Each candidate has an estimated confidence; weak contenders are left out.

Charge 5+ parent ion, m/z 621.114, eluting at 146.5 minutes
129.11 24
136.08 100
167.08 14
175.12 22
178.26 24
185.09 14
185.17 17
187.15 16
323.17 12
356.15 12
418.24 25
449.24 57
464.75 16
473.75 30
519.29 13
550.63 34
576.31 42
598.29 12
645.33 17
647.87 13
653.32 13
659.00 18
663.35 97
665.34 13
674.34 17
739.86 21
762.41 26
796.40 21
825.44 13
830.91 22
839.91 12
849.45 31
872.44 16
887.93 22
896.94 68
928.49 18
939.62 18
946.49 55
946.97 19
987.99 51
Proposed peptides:
- TLFHEFGHALHGMLSNVTYPSVSGTGVSR (prob. 90%)
Elemental formula: C138H209N39O41S
Matched intensity: 73%
Bond coverage: 13 of 28
Protein's organism: Rhizobium etli
What each peak is:
| m/z | ion |
|---|---|
| 136.08 | imm(Y) |
| 663.35 | y7 |
| 896.94 | b16^2+ |
| 946.49 | y10 |
| 987.99 | b18-H2O^2+ |
| 576.31 | y6 |
| 849.45 | y9 |
| 473.75 | y10^2+ |
| 762.41 | y8 |
| 418.24 | y4 |
| 175.12 | y1 |
| 887.93 | b16-H2O^2+ |
| 830.91 | b15-H2O^2+ |
| 796.40 | b14^2+ |
| 739.86 | b13^2+ |
| 928.49 | y10-H2O |
| 674.34 | b12^2+ |
| 645.33 | y7-H2O |
| 187.15 | a2 |
| 464.75 | y10-H2O^2+ |
| 185.09 | PS internal |
| 167.08 | PS-H2O internal |
| 519.29 | y5 |
| 598.29 | b16^3+ |
| 839.91 | b15^2+ |
| 323.17 | y7-H2O^2+ |

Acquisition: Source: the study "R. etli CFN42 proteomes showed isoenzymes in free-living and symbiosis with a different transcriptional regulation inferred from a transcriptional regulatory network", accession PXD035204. Sample organism: Rhizobium etli CFN 42. enzyme=trypsin. The mass spectrometer used was LTQ, with HCD as the fragmentation method.